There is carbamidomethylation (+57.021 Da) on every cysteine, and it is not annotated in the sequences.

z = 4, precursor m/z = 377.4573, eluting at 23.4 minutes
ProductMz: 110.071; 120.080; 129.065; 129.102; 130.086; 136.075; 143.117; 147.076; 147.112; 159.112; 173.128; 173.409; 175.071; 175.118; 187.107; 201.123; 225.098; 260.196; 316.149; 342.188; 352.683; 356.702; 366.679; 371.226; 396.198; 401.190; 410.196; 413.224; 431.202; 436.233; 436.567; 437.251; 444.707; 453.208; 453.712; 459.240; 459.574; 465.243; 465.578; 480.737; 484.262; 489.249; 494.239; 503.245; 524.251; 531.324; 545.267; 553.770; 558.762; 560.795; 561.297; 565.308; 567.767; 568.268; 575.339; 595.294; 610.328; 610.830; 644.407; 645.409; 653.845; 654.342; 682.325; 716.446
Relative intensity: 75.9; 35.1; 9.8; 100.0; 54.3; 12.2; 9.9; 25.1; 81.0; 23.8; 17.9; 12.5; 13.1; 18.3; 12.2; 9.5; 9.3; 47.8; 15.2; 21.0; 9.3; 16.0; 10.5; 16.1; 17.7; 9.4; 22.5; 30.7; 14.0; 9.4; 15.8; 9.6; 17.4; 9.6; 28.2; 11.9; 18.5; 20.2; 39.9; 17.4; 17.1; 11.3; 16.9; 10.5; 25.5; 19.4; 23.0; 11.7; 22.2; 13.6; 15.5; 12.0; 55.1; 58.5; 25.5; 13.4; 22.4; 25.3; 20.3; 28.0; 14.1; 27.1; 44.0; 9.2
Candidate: LSSVDRHHSVEIK
Assignment confidence: 99%
Chemical formula: C64H107N21O21; Theoretical neutral mass: 1505.7950 Da; Explained intensity: 40%; Source protein: Scaffold attachment factor B2 (SAFB2, Q14151); Protein's organism: Homo sapiens
Ions assigned:
129.102 y1-H2O
147.112 y1
110.071 H immonium
130.086 y1-NH3
260.196 y2
575.339 y5
610.830 y10++ M+1
610.328 y10++
465.243 y12+++
173.128 a2
371.226 y3-H2O
356.702 y6++
561.297 y9++ M+1
316.149 internal-SVE
653.845 y11++
560.795 y9++
453.208 internal-HSVE
201.123 b2
436.233 y11+++
Apparently also in the isolation window: RGQAALDRLK, 3+, precursor 376.56. Ions: b3 342.188, b4 413.224, b5 484.262, y4 531.324, y5 644.407

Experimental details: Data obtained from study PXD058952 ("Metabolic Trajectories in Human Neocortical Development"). Organism: Homo sapiens. The proteins had been digested by trypsin. Setup: Orbitrap Fusion, HCD.